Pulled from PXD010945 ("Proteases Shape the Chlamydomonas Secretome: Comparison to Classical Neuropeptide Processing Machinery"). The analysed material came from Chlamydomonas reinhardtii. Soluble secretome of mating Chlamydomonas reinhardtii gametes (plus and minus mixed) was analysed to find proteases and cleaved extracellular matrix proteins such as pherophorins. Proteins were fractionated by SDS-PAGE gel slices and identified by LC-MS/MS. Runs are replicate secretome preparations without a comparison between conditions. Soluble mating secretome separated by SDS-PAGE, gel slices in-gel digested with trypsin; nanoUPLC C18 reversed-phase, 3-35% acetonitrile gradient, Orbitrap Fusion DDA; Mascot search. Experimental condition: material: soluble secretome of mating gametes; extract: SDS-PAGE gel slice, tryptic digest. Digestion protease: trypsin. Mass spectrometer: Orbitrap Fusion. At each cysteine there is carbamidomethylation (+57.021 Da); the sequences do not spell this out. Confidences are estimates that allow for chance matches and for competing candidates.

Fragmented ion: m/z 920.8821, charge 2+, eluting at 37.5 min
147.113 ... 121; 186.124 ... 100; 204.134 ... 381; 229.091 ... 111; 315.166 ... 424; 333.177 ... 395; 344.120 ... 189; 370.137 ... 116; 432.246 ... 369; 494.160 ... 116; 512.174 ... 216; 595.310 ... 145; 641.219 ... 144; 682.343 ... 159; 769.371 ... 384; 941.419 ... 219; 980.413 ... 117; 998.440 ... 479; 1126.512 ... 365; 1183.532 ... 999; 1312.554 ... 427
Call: GGNDGGAEGGAGGDSSYVEGK
P(correct): 99%
Modifications: none | Molecular formula: C72H109N23O34 | Monoisotopic mass: 1839.7507 Da | Precursor error: -0.6 ppm | Intensity explained: 94% | Bond coverage: 14 of 20 | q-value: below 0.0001 | From protein: Uncharacterized protein (CHLRE_10g428200v5, A8IBU6) | Protein positions: 40-60 | Observed mass: 1839.750 Da | Residues the ladder does not order: G1-N3, G5-A7, G10-A11, G13-D14
Fragment matches:
| m/z | ion |
|---|---|
| 147.113 | y1 |
| 186.124 | y2-H2O |
| 204.134 | y2 |
| 229.091 | b3 |
| 315.166 | y3-H2O |
| 333.177 | y3 |
| 344.120 | b4 |
| 432.246 | y4 |
| 512.174 | b7-NH3 |
| 595.310 | y5 |
| 641.219 | b8-NH3 |
| 682.343 | y6 |
| 769.371 | y7 |
| 941.419 | y9 |
| 998.440 | y10 |
| 1126.512 | y12 |
| 1183.532 | y13 |
| 1312.554 | y14 |